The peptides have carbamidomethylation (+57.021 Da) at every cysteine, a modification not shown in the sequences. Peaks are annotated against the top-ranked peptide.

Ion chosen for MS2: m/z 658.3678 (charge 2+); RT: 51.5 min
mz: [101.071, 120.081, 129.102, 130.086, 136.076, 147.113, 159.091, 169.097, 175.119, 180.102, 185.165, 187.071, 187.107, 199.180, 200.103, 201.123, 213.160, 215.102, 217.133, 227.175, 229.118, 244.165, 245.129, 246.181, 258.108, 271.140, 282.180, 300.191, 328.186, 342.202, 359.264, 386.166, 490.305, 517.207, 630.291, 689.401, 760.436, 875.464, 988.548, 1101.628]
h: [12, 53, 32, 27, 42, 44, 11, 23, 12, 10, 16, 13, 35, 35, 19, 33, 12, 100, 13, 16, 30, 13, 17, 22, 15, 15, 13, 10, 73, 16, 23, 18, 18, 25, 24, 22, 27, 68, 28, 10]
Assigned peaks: 101.071: immonium Q | 129.102: y1-H2O | 130.086: y1-NH3 | 147.113: y1 | 185.165: int LV-CO | 187.071: int DA | 187.107: a2 | 199.180: int LL-CO | 200.103: int AQ | 201.123: int DL-CO | 213.160: int LV | 215.102: b2 | 227.175: int LL | 229.118: int DL | 246.181: y2 | 258.108: int DAA | 271.140: int AAQ | 300.191: a3 | 328.186: b3 | 342.202: int DLL | 359.264: y3 | 386.166: int DAAQ | 490.305: y4 | 689.401: y6 | 760.436: y7 | 875.464: y8 | 988.548: y9 | 1101.628: y10
Best match: VDLLDAAQMLVK
Posterior probability: 0.99
PTMs: none
Explained intensity: 75%
Cleavages seen: 9 of 11
Neutral mass: 1314.721 Da
Residues whose order the peaks leave open: V1-D2, A7-Q8

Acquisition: enzyme=trypsin. Tandem mass spectra were obtained on Q Exactive by means of HCD fragmentation.